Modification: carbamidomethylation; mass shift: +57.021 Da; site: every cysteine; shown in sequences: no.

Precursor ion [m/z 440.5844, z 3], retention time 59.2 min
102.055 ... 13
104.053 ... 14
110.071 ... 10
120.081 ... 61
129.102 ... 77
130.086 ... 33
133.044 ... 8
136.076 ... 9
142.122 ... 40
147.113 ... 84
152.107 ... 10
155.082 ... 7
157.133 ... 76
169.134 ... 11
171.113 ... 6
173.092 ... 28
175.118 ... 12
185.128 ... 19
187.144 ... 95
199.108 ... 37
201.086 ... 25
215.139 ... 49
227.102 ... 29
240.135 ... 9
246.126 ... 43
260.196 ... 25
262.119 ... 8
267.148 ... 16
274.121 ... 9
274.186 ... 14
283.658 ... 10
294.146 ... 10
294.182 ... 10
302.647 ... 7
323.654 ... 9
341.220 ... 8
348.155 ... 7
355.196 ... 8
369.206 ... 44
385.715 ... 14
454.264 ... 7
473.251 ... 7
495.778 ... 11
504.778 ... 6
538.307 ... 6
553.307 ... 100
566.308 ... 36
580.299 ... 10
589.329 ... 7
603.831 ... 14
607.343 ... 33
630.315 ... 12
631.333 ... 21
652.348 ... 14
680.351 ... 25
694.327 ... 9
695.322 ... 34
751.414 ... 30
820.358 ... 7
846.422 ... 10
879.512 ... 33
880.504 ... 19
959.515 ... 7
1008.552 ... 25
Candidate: ITPEKVNFMLK - high
Molecular formula: C61H102N14O16S; Precursor error: -0.4 ppm; Matched intensity: 56%; Measured neutral mass: 1318.731 Da
Explained peaks: 102.055 [immonium E], 104.053 [immonium M], 120.081 [immonium F], 129.102 [y1-H2O], 130.086 [y1-NH3], 147.113 [y1], 171.113 [internal TP-CO], 187.144 [a2], 199.108 [internal TP], 215.139 [b2], 227.102 [internal PE], 260.196 [y2], 262.119 [internal NF], 294.182 [b3-H2O], 355.196 [internal PEK], 369.206 [y9+++], 454.264 [internal PEKV], 495.778 [y8-H2O++], 504.778 [y8++], 538.307 [y4], 553.307 [y9++], 603.831 [y10++], 652.348 [y5], 751.414 [y6], 879.512 [y7], 1008.552 [y8]

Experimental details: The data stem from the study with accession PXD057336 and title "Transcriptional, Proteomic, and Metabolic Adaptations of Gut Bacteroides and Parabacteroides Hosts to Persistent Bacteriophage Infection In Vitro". The peptides result from digestion with trypsin. Recorded with HCD fragmentation (instrument: Orbitrap Exploris 480).